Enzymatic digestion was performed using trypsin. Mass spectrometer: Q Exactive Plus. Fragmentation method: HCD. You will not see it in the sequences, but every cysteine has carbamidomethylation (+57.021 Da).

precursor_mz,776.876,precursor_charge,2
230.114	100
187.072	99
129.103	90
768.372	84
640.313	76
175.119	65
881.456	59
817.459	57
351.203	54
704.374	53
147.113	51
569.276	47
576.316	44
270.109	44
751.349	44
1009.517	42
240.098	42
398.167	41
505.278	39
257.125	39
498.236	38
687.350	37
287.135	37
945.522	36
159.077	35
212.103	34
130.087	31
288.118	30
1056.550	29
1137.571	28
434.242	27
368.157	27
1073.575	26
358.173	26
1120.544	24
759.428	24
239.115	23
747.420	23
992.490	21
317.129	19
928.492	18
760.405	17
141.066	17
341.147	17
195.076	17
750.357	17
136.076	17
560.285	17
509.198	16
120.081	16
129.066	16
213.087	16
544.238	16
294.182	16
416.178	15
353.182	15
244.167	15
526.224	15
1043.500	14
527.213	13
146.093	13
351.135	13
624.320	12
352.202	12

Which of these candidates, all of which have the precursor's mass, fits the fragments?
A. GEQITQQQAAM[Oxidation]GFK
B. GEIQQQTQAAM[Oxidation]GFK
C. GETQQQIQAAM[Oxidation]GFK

It's C: GETQQQIQAAM[Oxidation]GFK. Matched fragment ions of the b and y series: 8 for A, 8 for B and 14 for C.

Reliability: 0.99
Fragment assignments: 147.113 y1, 294.182 y2, 351.203 y3, 498.236 y4, 569.276 y5, 640.313 y6, 768.372 y7, 881.456 y8, 1009.517 y9, 1137.571 y10, 187.072 b2, 288.118 b3, 416.178 b4, 544.238 b5, 129.103 y1-H2O, 130.087 y1-NH3, 434.242 y4-CH4SO, 505.278 y5-CH4SO, 576.316 y6-CH4SO, 704.374 y7-CH4SO, 751.349 y7-NH3, 817.459 y8-CH4SO, 945.522 y9-CH4SO, 992.490 y9-NH3, 1073.575 y10-CH4SO, 1120.544 y10-NH3, 270.109 b3-H2O, 398.167 b4-H2O, 526.224 b5-H2O, 527.213 b5-NH3, 159.077 a2, 212.103 int TQ-H2O, 230.114 int TQ, 257.125 int QQ, 358.173 int TQQ, 120.081 immonium F